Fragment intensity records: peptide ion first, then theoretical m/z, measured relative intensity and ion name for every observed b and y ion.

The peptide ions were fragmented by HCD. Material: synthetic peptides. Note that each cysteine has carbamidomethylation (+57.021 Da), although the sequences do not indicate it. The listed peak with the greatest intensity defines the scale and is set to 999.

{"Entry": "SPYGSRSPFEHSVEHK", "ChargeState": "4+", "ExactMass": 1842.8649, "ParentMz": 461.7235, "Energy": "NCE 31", "moz": [147.113, 185.092, 284.172, 324.659, 368.690, 413.214, 499.580, 512.283, 553.934, 555.272, 586.285, 599.315, 623.286, 736.374, 748.866, 830.397], "I": [609, 440, 340, 40, 190, 140, 370, 160, 999, 60, 380, 559, 60, 150, 280, 180], "ion": ["y1", "b2", "y2", "b6++", "y6++", "y3", "y13+++", "y4", "y14+++", "y9++", "y15+++", "y5", "b11++", "y6", "y13++", "y14++"]}

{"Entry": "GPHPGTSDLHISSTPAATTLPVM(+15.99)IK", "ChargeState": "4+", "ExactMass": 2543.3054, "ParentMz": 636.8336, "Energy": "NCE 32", "moz": [147.113, 155.081, 260.197, 274.135, 292.140, 302.180, 358.722, 407.232, 500.236, 506.301, 519.255, 542.934, 547.262, 556.778, 600.294, 603.353, 643.810, 680.345, 694.334, 716.438, 742.860, 749.321, 778.379, 813.897, 817.485, 862.405, 864.421, 914.945, 918.533, 989.570, 999.464, 1112.548, 1387.660], "I": [30, 30, 30, 120, 230, 210, 30, 100, 140, 50, 20, 20, 20, 100, 90, 999, 40, 30, 300, 150, 20, 80, 370, 170, 90, 50, 30, 10, 30, 10, 20, 20, 20], "ion": ["y1", "b2", "y2", "b6++", "b3", "y5++", "y6++", "y3", "b10++", "y4", "b16+++", "b17+++", "b6", "b11++", "b12++", "y5", "b13++", "b21+++", "b14++", "y6", "b15++", "b8", "b16++", "b17++", "y7", "b9", "b18++", "b19++", "y8", "y9", "b10", "b11", "b14"]}

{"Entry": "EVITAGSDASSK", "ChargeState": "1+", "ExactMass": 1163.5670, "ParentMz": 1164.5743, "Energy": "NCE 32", "moz": [147.113, 229.118, 234.145, 321.177, 342.202, 392.214, 443.250, 507.241, 514.287, 571.309, 594.273, 651.294, 658.341, 722.332, 773.368, 823.379, 844.405, 931.437, 936.463, 1035.532], "I": [40, 340, 160, 330, 160, 729, 230, 390, 130, 100, 450, 999, 40, 809, 160, 959, 140, 60, 440, 50], "ion": ["y1", "b2", "y2", "y3", "b3", "y4", "b4", "y5", "b5", "b6", "y6", "y7", "b7", "y8", "b8", "y9", "b9", "b10", "y10", "y11"]}

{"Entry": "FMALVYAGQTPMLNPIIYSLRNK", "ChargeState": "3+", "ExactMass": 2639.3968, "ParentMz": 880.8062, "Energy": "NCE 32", "moz": [147.113, 261.156, 279.116, 350.153, 417.257, 447.264, 463.237, 530.341, 552.332, 562.306, 609.354, 617.373, 725.369, 731.416, 779.942, 780.436, 830.466, 853.428, 893.520, 923.006, 958.525, 981.486, 1006.604, 1040.056, 1082.534, 1089.591, 1103.657, 1146.133, 1181.651, 1217.700, 1330.784, 1461.825, 1558.877, 1659.925], "I": [10, 40, 679, 999, 80, 50, 200, 60, 70, 90, 50, 240, 40, 20, 320, 739, 120, 20, 270, 100, 80, 10, 60, 110, 20, 80, 839, 10, 10, 430, 130, 70, 589, 100], "ion": ["y1", "y2", "b2", "b3", "y3", "y7++", "b4", "y4", "y9++", "b5", "y10++", "y5", "b6", "y12++", "y13++", "y6", "y14++", "b8", "y7", "y16++", "y17++", "b9", "y8", "y18++", "b10", "y19++", "y9", "y20++", "y21++", "y10", "y11", "y12", "y13", "y14"]}

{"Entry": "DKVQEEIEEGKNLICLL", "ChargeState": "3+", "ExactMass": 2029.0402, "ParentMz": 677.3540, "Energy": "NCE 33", "moz": [132.102, 244.129, 245.186, 343.198, 365.174, 405.217, 421.716, 471.256, 486.238, 518.301, 600.299, 643.317, 700.339, 729.341, 756.881, 813.423, 842.425, 893.438, 930.544, 949.980, 971.468, 1059.587, 1100.511, 1157.532, 1285.627], "I": [999, 329, 942, 307, 45, 363, 23, 216, 68, 68, 227, 136, 454, 443, 738, 318, 488, 193, 57, 34, 182, 34, 136, 57, 34], "ion": ["y1", "b2", "y2", "b3", "b6++", "y3", "b7++", "b4", "b8++", "y4", "b5", "b11++", "b12++", "b6", "b13++", "b14++", "b7", "b15++", "y8", "b16++", "b8", "y9", "b9", "b10", "b11"]}

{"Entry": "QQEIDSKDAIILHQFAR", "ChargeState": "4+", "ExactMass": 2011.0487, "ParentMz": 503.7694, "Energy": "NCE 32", "moz": [175.119, 246.156, 257.124, 329.675, 386.167, 386.217, 393.224, 395.224, 437.923, 442.759, 466.933, 497.932, 505.276, 521.283, 534.819, 542.970, 585.984, 592.333, 613.320, 614.278, 656.380, 658.342, 699.896, 757.410, 771.426, 884.510, 997.594, 1015.469, 1068.631, 1183.658], "I": [180, 90, 60, 679, 20, 300, 400, 30, 160, 380, 789, 20, 559, 989, 270, 180, 110, 849, 20, 20, 100, 999, 140, 140, 589, 330, 50, 20, 20, 40], "ion": ["y1", "y2", "b2", "y5++", "b3", "y6++", "y3", "y10+++", "y11+++", "y7++", "y12+++", "b13+++", "y13+++", "y4", "y9++", "y14+++", "y15+++", "y10++", "b16+++", "b5", "y11++", "y5", "y12++", "y13++", "y6", "y7", "y8", "b9", "y9", "y10"]}

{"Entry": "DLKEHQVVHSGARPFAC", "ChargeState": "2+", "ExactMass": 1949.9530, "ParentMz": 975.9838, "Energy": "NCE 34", "moz": [179.048, 229.118, 250.086, 357.213, 486.256, 494.207, 501.732, 551.267, 623.315, 650.308, 664.830, 729.384, 733.359, 751.373, 778.366, 797.881, 850.442, 851.445, 861.928, 865.398, 886.963, 918.470, 949.510, 1002.457, 1086.569, 1101.526, 1173.601, 1200.594, 1328.653, 1465.712], "I": [130, 100, 80, 70, 350, 220, 30, 20, 320, 110, 60, 80, 579, 300, 310, 250, 340, 110, 270, 629, 80, 320, 200, 999, 90, 809, 40, 579, 330, 120], "ion": ["y1", "b2", "y2", "b3", "b4", "y4", "y9++", "y10++", "b5", "y5", "y12++", "b13++", "y13++", "b6", "y7", "y14++", "b7", "b15++", "y15++", "y8", "b16++", "y16++", "b8", "y9", "b9", "y10", "b10", "y11", "y12", "y13"]}

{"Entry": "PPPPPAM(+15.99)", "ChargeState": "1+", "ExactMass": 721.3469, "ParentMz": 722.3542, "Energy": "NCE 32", "moz": [166.053, 195.113, 237.090, 292.166, 334.143, 431.196, 528.249, 625.301], "I": [60, 150, 50, 50, 150, 579, 999, 350], "ion": ["y1", "b2", "y2", "b3", "y3", "y4", "y5", "y6"]}

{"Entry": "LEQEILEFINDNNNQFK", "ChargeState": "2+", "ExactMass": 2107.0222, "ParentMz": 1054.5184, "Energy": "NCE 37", "moz": [147.113, 243.134, 294.181, 371.193, 422.240, 500.235, 536.283, 613.319, 650.326, 726.403, 748.362, 764.369, 855.446, 879.396, 993.438, 1106.522, 1253.591, 1382.634, 1495.718], "I": [85, 914, 202, 999, 128, 670, 255, 170, 149, 21, 42, 223, 11, 128, 244, 138, 106, 64, 53], "ion": ["y1", "b2", "y2", "b3", "y3", "b4", "y4", "b5", "y5", "b6", "y12++", "y6", "b7", "y7", "y8", "y9", "y10", "y11", "y12"]}

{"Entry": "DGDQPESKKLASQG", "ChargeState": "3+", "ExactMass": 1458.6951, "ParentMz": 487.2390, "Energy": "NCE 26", "moz": [173.056, 204.098, 288.083, 291.130, 409.740, 416.141, 474.261, 513.194, 522.788, 585.293, 586.817, 603.346, 628.810, 644.331, 672.841, 692.839, 818.473, 1044.568], "I": [500, 55, 250, 28, 166, 222, 28, 28, 971, 55, 305, 28, 166, 777, 999, 83, 28, 28], "ion": ["b2", "y2", "b3", "y3", "y8++", "b4", "y9++", "b5", "y10++", "b11++", "y11++", "y6", "b12++", "y12++", "y13++", "b13++", "y8", "y10"]}

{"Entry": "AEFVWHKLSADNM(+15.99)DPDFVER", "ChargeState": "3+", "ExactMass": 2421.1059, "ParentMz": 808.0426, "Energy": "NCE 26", "moz": [175.119, 201.087, 304.162, 348.155, 381.693, 447.224, 512.724, 550.298, 569.745, 633.303, 642.822, 665.325, 699.844, 762.378, 770.362, 826.883, 830.875, 877.405, 895.412, 988.452, 1024.440, 1037.986, 1111.520, 1138.483, 1284.637, 1411.579], "I": [100, 270, 40, 370, 140, 170, 30, 180, 50, 60, 200, 40, 30, 999, 40, 170, 490, 260, 380, 500, 110, 120, 90, 90, 40, 40], "ion": ["y1", "b2", "y2", "b3", "y6++", "b4", "y8++", "y4", "y9++", "b5", "b11++", "y5", "b12++", "y6", "b6", "y14++", "b14++", "y7", "y15++", "y16++", "y8", "y17++", "y18++", "y9", "b11", "y12"]}